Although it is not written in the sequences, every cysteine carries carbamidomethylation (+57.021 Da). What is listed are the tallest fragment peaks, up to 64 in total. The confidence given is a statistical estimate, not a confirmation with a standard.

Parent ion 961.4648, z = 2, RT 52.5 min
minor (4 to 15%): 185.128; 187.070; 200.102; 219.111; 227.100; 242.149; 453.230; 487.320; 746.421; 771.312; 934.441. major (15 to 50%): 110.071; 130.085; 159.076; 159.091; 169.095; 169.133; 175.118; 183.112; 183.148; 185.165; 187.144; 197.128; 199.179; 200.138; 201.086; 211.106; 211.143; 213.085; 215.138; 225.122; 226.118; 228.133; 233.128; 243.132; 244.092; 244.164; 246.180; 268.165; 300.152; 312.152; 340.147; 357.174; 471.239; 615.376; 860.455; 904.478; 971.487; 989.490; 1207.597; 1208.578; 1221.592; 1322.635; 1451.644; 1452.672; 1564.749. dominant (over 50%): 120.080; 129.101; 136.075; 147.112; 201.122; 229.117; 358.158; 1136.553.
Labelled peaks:
- y1, 147.112
- y2, 246.180
- y4, 487.320
- y6, 615.376
- y7, 746.421
- y8, 860.455
- y9, 989.490
- y10, 1136.553
- y11, 1207.597
- y12, 1322.635
- y13, 1451.644
- y14, 1564.749
- b2, 229.117
- b3, 358.158
- b4, 471.239
- y1-H2O, 129.101
- y1-NH3, 130.085
- y9-H2O, 971.487
- b2-H2O, 211.106
- b3-H2O, 340.147
- b4-H2O, 453.230
- a2, 201.122
- int(DA-CO), 159.076
- int(DA), 187.070
- int(AQ), 200.102
- int(EL-CO), 215.138
- int(AF), 219.111
- int(EL-H2O), 225.122
- int(QL), 242.149
- int(EL), 243.132
- int(EN), 244.092
- imm. F, 120.080
Best candidate: EVELEDAFENMGAQLVK [0.99]
Elemental formula: C83H132N20O30S
Intensity explained: 60%
Bond coverage: 13 of 16
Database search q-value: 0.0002
Order not shown by the fragments: E1-V2, G12-A13, Q14-L15

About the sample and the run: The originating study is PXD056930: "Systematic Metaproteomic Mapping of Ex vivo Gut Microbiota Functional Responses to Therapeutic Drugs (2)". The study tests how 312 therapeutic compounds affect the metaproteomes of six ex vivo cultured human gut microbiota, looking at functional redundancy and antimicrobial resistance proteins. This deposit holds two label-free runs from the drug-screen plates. Sample conditions: organism: human gut metagenome; material: feces (ex vivo cultured gut microbiota). Digested with trypsin. Spectra from Orbitrap Exploris 480, fragmentation method HCD.